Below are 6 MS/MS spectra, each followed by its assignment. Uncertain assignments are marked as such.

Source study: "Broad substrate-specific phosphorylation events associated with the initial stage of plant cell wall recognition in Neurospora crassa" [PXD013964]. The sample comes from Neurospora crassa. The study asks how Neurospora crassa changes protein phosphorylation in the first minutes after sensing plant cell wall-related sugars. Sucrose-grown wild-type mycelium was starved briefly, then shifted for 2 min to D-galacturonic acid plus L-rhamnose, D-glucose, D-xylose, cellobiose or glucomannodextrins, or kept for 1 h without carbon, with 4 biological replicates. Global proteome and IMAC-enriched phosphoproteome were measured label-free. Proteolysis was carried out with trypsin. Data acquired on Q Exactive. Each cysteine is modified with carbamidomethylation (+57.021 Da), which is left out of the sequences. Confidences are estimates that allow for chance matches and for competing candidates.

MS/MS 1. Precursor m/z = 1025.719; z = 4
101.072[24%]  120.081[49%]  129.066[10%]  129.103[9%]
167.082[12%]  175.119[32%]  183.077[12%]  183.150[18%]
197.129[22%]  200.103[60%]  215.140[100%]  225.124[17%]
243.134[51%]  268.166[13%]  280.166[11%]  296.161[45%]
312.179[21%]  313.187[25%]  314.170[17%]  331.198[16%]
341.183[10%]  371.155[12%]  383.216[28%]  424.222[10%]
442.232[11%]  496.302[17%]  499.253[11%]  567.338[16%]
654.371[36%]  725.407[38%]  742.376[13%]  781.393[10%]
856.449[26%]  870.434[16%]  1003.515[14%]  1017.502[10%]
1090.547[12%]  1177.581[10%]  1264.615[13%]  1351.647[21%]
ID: EIAQPTGDKTAAQFSVS[+79.9663]PSTFQS[+79.9663]PISSSSFMASALAHR
How sure: unlikely
Alternative assignments: EIAQPTGDKTAAQFS[+79.9663]VSPSTFQS[+79.9663]PISSSSFMASALAHR (unlikely); EIAQPTGDKTAAQFSVS[+79.9663]PS[+79.9663]TFQSPISSSSFMASALAHR (unlikely); EIAQPTGDKTAAQFS[+79.9663]VS[+79.9663]PSTFQSPISSSSFMASALAHR (unlikely)
Fragment assignments, assuming the first: 175.119 [y1], 312.179 [y2], 383.216 [y3], 496.302 [y4], 567.338 [y5], 654.371 [y6], 725.407 [y7], 856.449 [y8], 1003.515 [y9], 1090.547 [y10], 1177.581 [y11], 1264.615 [y12], 1351.647 [y13], 781.393 [y15²⁺], 243.134 [b2], 314.170 [b3], 442.232 [b4], 225.124 [b2-H2O], 296.161 [b3-H2O], 424.222 [b4-H2O], 215.140 [a2], 200.103 [int AQ], 313.187 [int IAQ], 371.155 [int PTGD], 499.253 [int PTGDK], 101.072 [imm Q], 120.081 [imm F]

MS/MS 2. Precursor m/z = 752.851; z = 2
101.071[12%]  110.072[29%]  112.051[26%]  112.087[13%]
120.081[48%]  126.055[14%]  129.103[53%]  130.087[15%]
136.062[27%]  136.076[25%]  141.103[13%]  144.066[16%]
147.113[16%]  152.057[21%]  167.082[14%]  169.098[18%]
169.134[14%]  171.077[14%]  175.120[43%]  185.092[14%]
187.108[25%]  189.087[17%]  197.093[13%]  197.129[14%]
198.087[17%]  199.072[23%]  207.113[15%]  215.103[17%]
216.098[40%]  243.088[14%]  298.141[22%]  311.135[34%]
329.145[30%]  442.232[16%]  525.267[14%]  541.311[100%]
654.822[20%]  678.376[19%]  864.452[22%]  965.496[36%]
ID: [+42.0106]-ATNITWHPS[+79.9663]LSR
How sure: possible
Alternative assignments: [+42.0106]-ATNITWHPSLS[+79.9663]R (possible)
Taxon: Neurospora crassa
Fragment assignments, assuming the first: 175.120 [y1], 215.103 [b2], 329.145 [b3], 442.232 [b4], 541.311 [y5-H3PO4], 678.376 [y6-H3PO4], 864.452 [y7-H3PO4], 965.496 [y8-H3PO4], 197.093 [b2-H2O], 311.135 [b3-H2O], 525.267 [b5-H2O], 187.108 [a2], 198.087 [int TN-H2O], 216.098 [int TN], 110.072 [imm H], 112.087 [imm R-NH3]

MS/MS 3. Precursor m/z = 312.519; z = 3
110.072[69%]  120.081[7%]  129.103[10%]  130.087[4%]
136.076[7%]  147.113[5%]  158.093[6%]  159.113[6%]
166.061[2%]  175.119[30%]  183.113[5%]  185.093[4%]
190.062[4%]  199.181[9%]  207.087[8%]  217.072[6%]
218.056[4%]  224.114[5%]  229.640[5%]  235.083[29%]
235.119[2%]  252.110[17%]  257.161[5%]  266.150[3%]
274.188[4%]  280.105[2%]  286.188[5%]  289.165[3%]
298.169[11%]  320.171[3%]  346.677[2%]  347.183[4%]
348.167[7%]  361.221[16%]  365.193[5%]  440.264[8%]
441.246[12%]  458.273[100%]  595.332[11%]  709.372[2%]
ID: LLNHPSVR
How sure: confident
Alternative assignments: none
PTMs: none
Molecular formula: C41H70N14O11
Bond coverage: 6 of 7
Taxon: Neurospora crassa
Fragment assignments: 175.119 [y1], 274.188 [y2], 361.221 [y3], 458.273 [y4], 229.640 [y4²⁺], 595.332 [y5], 298.169 [y5²⁺], 709.372 [y6], 158.093 [y1-NH3], 257.161 [y2-NH3], 440.264 [y4-H2O], 441.246 [y4-NH3], 289.165 [y5-H2O²⁺], 346.677 [y6-NH3²⁺], 199.181 [a2], 185.093 [int PS], 224.114 [int NH-CO], 235.119 [int HP], 252.110 [int NH], 365.193 [int LNH], 110.072 [imm H]

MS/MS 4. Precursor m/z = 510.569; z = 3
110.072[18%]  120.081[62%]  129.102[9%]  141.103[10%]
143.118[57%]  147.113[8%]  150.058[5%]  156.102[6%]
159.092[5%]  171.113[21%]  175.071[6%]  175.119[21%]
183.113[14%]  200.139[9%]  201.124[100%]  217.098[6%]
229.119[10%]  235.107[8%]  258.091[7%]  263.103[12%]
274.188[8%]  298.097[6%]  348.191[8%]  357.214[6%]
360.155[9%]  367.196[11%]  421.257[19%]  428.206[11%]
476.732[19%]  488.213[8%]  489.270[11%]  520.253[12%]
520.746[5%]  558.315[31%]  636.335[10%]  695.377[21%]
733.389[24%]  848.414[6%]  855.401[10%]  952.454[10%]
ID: DLFDSPCHHFVR
How sure: confident
Alternative assignments: none
PTMs: only the fixed ones
Molecular formula: C68H96N20O19S
Bond coverage: 9 of 11
Taxon: Neurospora crassa
Fragment assignments: 175.119 [y1], 274.188 [y2], 421.257 [y3], 558.315 [y4], 695.377 [y5], 348.191 [y5²⁺], 855.401 [y6], 428.206 [y6²⁺], 952.454 [y7], 476.732 [y7²⁺], 520.253 [y8²⁺], 229.119 [b2], 201.124 [a2], 235.107 [int FD-CO], 258.091 [int PC], 263.103 [int FD], 298.097 [int CH], 110.072 [imm H], 120.081 [imm F]

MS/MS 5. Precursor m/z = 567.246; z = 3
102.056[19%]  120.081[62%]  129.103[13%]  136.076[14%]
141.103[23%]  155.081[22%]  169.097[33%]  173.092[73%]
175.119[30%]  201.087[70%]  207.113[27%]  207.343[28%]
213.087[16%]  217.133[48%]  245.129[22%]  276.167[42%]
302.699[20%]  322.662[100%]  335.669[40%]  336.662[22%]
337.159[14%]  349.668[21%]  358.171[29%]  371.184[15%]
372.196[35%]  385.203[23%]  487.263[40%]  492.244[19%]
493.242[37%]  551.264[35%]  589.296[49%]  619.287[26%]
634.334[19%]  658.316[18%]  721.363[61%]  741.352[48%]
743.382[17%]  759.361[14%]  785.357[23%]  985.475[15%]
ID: AEETPAPFTS[+79.9663]PSETR
How sure: probable
Alternative assignments: none
PTMs: phosphorylation on S10
Molecular formula: C69H107N18O30P
Bond coverage: 5 of 14
Taxon: Neurospora crassa
Fragment assignments: 175.119 [y1], 276.167 [y2], 492.244 [y4], 589.296 [y5], 201.087 [b2], 658.316 [y6-H3PO4], 759.361 [y7-H3PO4], 173.092 [a2], 102.056 [imm E], 120.081 [imm F]

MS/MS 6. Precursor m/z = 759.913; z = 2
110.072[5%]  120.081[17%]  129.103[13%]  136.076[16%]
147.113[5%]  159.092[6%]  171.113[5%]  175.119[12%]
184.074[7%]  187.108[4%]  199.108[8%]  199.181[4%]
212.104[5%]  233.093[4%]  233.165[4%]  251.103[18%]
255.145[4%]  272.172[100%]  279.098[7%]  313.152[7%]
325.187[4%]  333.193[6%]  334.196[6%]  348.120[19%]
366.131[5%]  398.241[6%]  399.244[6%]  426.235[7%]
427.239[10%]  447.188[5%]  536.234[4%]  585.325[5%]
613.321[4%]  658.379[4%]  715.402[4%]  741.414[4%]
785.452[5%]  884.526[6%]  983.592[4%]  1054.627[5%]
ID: DYSVAVVLTALDPR
How sure: confident
Alternative assignments: none
PTMs: none
Molecular formula: C68H111N17O22
Bond coverage: 8 of 13
Taxon: Neurospora crassa
Fragment assignments: 175.119 [y1], 272.172 [y2], 785.452 [y7], 884.526 [y8], 983.592 [y9], 1054.627 [y10], 279.098 [b2], 366.131 [b3], 536.234 [b5], 255.145 [y2-NH3], 348.120 [b3-H2O], 447.188 [b4-H2O], 251.103 [a2], 171.113 [int VA], 187.108 [int SV], 136.076 [imm Y]